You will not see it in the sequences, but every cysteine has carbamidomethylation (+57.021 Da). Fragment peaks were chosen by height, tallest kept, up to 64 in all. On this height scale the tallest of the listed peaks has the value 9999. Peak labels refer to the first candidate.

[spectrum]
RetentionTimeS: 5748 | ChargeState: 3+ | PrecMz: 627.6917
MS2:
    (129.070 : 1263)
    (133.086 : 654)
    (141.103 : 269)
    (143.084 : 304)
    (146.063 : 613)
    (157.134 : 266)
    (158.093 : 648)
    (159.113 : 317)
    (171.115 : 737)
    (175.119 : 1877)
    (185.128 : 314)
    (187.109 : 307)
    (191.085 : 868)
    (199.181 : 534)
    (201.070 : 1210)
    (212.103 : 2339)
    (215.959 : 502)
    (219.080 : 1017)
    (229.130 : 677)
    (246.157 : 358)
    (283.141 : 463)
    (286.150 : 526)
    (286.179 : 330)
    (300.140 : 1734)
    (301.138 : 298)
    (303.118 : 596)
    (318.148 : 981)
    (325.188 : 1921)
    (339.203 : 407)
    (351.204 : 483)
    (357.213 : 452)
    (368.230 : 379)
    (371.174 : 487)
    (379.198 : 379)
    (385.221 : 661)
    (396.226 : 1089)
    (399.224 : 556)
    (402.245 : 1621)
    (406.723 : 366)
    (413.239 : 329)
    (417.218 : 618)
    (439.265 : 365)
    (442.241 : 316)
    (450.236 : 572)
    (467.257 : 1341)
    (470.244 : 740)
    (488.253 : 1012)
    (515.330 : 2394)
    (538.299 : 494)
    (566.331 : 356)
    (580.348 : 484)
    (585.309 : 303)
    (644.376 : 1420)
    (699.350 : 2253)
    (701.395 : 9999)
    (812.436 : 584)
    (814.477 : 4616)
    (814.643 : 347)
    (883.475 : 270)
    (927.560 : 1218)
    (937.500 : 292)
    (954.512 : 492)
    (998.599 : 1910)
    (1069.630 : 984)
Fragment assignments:
157.134 → LA-CO internal
158.093 → y1-NH3
159.113 → SV-CO internal
171.115 → VA internal
175.119 → y1
185.128 → LA internal
187.109 → SV internal
191.085 → a2
201.070 → b2-H2O
212.103 → PN internal
219.080 → b2
229.130 → y2-NH3
246.157 → y2
283.141 → APN internal
286.150 → y3-NH3
300.140 → b3-H2O
318.148 → b3
325.188 → PNL internal
351.204 → y7²⁺
357.213 → SVVA internal
385.221 → y4-NH3
396.226 → APNL internal
399.224 → y8-NH3²⁺
402.245 → y4
413.239 → LIGE internal
417.218 → b4
470.244 → b5-H2O
488.253 → b5
515.330 → y5
580.348 → PNLAAL internal
585.309 → b6
644.376 → y6
699.350 → b7
701.395 → y7
812.436 → b8
814.477 → y8
883.475 → b9
927.560 → y9
954.512 → b10
998.599 → y10
1069.630 → y11
ID: MSVVAPNLAALIGEIVGAR (prob. 0.99)
Modifications: none | Chemical formula: C83H145N23O24S | Calculated monoisotopic mass: 1880.0554 Da | Error: -1.1 ppm | Intensity explained: 82% | Bonds covered: 16 of 18 | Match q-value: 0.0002 | Protein: Nucleolar protein 56 (NOP56, A0A229XR94) | Location: 296-314 | Organism: Aspergillus fumigatus | Observed mass: 1880.053 Da | Residues whose order the peaks leave open: M1-S2, V16-G17

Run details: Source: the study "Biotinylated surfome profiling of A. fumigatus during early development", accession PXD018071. Sample organism: Aspergillus fumigatus CEA10. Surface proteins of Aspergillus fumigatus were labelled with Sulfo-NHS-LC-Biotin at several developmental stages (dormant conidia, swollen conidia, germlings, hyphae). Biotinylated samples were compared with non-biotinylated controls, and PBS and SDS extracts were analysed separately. The sample: strain: CEA10; extract: SDS buffer extract. The peptides come from proteins digested with trypsin. Acquisition was done on Q Exactive HF.